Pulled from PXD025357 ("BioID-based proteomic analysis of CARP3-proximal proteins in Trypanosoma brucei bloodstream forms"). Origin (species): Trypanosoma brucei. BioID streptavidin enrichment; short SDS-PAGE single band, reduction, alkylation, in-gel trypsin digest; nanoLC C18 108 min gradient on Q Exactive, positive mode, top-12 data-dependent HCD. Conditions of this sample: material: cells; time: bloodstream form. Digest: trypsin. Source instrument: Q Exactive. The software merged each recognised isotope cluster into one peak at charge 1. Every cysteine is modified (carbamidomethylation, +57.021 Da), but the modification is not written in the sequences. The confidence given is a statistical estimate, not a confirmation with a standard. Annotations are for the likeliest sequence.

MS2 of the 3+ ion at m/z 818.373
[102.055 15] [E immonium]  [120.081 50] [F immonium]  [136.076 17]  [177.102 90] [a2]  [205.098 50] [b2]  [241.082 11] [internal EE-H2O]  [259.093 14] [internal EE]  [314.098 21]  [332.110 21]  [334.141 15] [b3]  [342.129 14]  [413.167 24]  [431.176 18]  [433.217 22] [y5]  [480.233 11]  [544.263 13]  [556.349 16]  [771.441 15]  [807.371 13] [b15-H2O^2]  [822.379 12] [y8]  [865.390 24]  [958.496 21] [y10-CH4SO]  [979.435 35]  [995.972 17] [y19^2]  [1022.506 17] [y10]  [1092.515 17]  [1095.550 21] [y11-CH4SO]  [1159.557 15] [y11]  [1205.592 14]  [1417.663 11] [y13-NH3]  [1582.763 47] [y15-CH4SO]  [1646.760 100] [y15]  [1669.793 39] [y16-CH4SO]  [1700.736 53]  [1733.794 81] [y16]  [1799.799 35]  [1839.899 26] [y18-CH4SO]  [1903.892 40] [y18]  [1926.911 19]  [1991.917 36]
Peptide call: GFEESGLSPDQFHSIEM(ox)IGGGSR
Estimated confidence: probable
Modified residues: oxidation on M17; Formula: C104H157N29O38S; Calculated monoisotopic mass: 2452.0965 Da; Explained intensity: 64%; Bonds covered: 10 of 22; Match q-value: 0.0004; Protein match: Heat shock protein, putative (Tb10.389.0880, Q388X2); Measured neutral mass: 2452.097 Da